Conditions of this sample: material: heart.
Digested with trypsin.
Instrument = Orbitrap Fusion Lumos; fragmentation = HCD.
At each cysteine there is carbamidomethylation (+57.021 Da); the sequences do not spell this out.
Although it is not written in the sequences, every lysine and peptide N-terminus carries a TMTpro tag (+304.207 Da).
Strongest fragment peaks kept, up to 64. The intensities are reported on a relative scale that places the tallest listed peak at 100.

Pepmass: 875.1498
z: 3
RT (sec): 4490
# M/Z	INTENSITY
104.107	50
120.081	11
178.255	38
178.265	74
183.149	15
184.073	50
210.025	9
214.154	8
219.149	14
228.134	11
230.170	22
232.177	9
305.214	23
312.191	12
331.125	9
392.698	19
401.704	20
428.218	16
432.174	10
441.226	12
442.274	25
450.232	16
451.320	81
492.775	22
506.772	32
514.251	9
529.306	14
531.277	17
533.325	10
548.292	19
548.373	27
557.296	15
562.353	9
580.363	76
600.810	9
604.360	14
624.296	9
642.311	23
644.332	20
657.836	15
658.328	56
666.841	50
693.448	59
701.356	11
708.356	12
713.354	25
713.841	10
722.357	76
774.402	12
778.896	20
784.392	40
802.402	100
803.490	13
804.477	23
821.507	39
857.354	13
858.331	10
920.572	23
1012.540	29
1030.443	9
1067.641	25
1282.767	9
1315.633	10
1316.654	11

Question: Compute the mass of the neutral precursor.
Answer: The expression (m/z − 1.00728) × 3 evaluates to 2622.428 Da.

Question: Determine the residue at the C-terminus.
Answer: It is lysine (K).

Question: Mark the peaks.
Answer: y1 = 451.320, y2 = 580.363, y3 = 693.448, y4 = 821.507, y5 = 920.572, y6 = 1067.641, b1 = 442.274, b2 = 529.306, b3 = 644.332, b4 = 701.356, b5 = 802.402, b5^2 = 401.704, b6^2 = 450.232, b7 = 1012.540, b7^2 = 506.772, b8^2 = 557.296, b9^2 = 600.810, b10 = 1315.633, b10^2 = 658.328, b11^2 = 722.357, b12^2 = 778.896, y2-18 = 562.353, y4-18 = 803.490, y4-17 = 804.477, b5-18 = 784.392, b5-18^2 = 392.698, b6-18^2 = 441.226, b8-18^2 = 548.292, b11-18^2 = 713.354, b11-17^2 = 713.841, a5 = 774.402, internal-VQ = 228.134, internal-TPL = 312.191, internal-SDQ = 331.125, internal-TSDQ = 432.174, internal-PLTSD = 514.251, internal-PLTSDQ = 642.311, imm. F = 120.081, cleaved tag = 305.214

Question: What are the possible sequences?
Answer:
1. HSDGTPLTSDQIFVQLEK (prob. 0.99)

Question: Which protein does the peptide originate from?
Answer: Carnitine O-acetyltransferase (Crat, P47934), residues 218 to 235.